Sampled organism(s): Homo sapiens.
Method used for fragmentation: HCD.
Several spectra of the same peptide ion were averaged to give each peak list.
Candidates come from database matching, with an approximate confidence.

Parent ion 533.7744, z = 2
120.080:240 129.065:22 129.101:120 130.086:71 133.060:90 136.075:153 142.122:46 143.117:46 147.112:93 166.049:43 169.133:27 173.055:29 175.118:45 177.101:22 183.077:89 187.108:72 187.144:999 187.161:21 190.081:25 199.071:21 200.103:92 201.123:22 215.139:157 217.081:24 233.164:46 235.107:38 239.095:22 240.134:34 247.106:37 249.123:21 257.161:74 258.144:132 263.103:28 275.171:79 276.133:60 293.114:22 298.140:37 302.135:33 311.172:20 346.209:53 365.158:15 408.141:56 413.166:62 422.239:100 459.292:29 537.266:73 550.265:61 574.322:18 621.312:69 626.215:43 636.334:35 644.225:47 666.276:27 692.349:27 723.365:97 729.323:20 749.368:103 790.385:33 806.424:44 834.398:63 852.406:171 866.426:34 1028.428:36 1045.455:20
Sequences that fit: {"TIESVDFQK": "very strong"}
Modifications: none
Molecular formula: C47H75N11O17
Monoisotopic mass: 1065.5342 Da
Matched intensity: 61%
Bonds covered: 7 of 8
From protein: Serpin B12 (SERPINB12, Q96P63)
Fragment annotation:
- immonium F, 120.080
- y1-18, 129.101
- y1-17, 130.086
- y1, 147.112
- internal SV, 187.108
- a2, 187.144
- internal ES-18, 199.071
- b2, 215.139
- internal ES, 217.081
- internal DF-28, 235.107
- y2-18, 257.161
- y2-17, 258.144
- internal DF, 263.103
- y2, 275.171
- internal FQ, 276.133
- internal SVD, 302.135
- y3, 422.239
- y4, 537.266
- y5, 636.334
- y6, 723.365
- y7-18, 834.398
- y7, 852.406